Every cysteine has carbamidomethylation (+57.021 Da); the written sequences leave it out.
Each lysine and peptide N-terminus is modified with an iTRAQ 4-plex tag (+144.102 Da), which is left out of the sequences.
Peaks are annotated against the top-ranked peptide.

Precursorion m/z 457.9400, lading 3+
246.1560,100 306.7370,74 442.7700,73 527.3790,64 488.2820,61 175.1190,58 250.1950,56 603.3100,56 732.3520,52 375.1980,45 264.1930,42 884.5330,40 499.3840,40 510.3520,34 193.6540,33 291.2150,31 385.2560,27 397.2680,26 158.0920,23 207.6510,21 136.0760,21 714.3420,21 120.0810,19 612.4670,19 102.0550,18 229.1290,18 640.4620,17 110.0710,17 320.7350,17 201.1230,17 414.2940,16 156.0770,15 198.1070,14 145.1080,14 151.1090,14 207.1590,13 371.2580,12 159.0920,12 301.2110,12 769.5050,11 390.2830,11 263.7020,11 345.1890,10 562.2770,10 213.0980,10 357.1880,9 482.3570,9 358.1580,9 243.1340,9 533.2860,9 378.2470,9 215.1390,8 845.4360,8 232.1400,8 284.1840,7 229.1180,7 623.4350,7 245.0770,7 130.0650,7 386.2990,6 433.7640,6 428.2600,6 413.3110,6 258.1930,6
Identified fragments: 175.12 is y1+ +R; 246.16 is y2+ +A; 375.20 is y3+ +E; 488.28 is y4+ +L; 603.31 is y5+ +D; 732.35 is y6+ +E; 845.44 is y7+ +I; 301.21 is b1+ +R; 151.11 is b1++; 414.29 is b2+ +L; 207.65 is b2++; 527.38 is b3+ +L; 264.19 is b3++; 640.46 is b4+ +I; 320.74 is b4++; 769.51 is b5+ +E; 385.26 is b5++; 884.53 is b6+ +D; 442.77 is b6++; 158.09 is y1-NH3+; 229.13 is y2-NH3+; 357.19 is y3-H2O+; 714.34 is y6-H2O+; 397.27 is b2-NH3+; 510.35 is b3-NH3+; 623.44 is b4-NH3+; 433.76 is b6-H2O++; 386.30 is a2+; 499.38 is a3+; 612.47 is a4+; 201.12 is int. DL-CO; 215.14 is int. IE-CO; 229.12 is int. DL; 243.13 is int. IE; 245.08 is int. ED; 358.16 is int. IED; 102.06 is Imm-E; 145.11 is tag ion
Call: RLLIEDLEAR
Probability correct: 0.99
Modifications: only the fixed ones
Calculated monoisotopic mass: 1370.8003 Da
Precursor error: -1.6 ppm
Matched intensity: 70%
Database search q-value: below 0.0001
Protein: NADH dehydrogenase [ubiquinone] 1 alpha subcomplex subunit 13 (Ndufa13, Q9ERS2)
Organism: Mus musculus
Measured neutral mass: 1370.798 Da

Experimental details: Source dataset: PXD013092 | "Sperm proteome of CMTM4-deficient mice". Origin (species): Mus musculus. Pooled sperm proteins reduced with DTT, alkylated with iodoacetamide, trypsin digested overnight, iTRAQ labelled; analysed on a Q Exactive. Experimental condition: material: sperm; itraq mix: Cmtm4 knockout and wild type. Digestion was done with trypsin. The mass spectrometer was Q Exactive.